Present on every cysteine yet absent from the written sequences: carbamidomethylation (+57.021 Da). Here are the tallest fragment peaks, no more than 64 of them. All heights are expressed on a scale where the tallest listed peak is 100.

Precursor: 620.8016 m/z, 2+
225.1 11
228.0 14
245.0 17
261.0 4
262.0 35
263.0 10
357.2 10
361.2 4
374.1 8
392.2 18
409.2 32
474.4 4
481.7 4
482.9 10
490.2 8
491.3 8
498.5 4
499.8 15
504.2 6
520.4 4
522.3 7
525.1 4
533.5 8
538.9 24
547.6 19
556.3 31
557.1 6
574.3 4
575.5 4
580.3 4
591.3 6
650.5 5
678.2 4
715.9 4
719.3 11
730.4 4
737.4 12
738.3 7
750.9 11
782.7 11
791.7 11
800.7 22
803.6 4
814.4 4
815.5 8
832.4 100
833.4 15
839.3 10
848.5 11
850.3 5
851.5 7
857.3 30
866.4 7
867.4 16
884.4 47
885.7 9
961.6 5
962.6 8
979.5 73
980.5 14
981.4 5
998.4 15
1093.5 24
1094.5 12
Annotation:
m/z 262.0: y2 +NE
m/z 409.2: y3 +F
m/z 522.3: y4 +I
m/z 650.5: y5 +Q
m/z 884.4: y7 +PH
m/z 998.4: y8 +N
m/z 499.8: y8²⁺
m/z 556.3: y9²⁺ +L
m/z 357.2: b3 +[+42.0106]-SLN
m/z 591.3: b5 +PH
m/z 719.3: b6 +Q
m/z 832.4: b7 +I
m/z 979.5: b8 +F
m/z 1093.5: b9 +N
m/z 245.0: y2-NH3
m/z 392.2: y3-NH3
m/z 504.2: y4-H2O
m/z 866.4: y7-H2O
m/z 867.4: y7-NH3
m/z 225.1: b2-H2O
m/z 574.3: b5-NH3
m/z 814.4: b7-H2O
m/z 961.6: b8-H2O
m/z 962.6: b8-NH3
m/z 833.4: b7 M+1
Top candidate: [+42.0106]-SLNPHQIFNE, probability 99%
Modified residues: acetylation on the N-terminus
Formula: C55H81N15O18
Theoretical neutral mass: 1239.5884 Da
Intensity explained: 60%
Cleavages seen: 8 of 9
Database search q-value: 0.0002
Protein's organism: Schizosaccharomyces pombe

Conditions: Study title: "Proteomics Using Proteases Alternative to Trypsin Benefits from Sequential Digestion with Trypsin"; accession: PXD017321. In terms of species, the sample is from Schizosaccharomyces pombe OY26. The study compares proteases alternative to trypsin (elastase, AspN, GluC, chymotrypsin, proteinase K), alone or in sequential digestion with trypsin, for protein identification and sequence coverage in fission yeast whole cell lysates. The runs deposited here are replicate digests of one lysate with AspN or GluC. Conditions of this sample: strain: oy26; material: whole cell lysate; extract: in-gel digest with GluC. The peptides result from digestion with Glu-C. Spectra from LTQ Orbitrap Elite, fragmentation method CID. Fragment masses are of low resolution, good to about 0.5 m/z.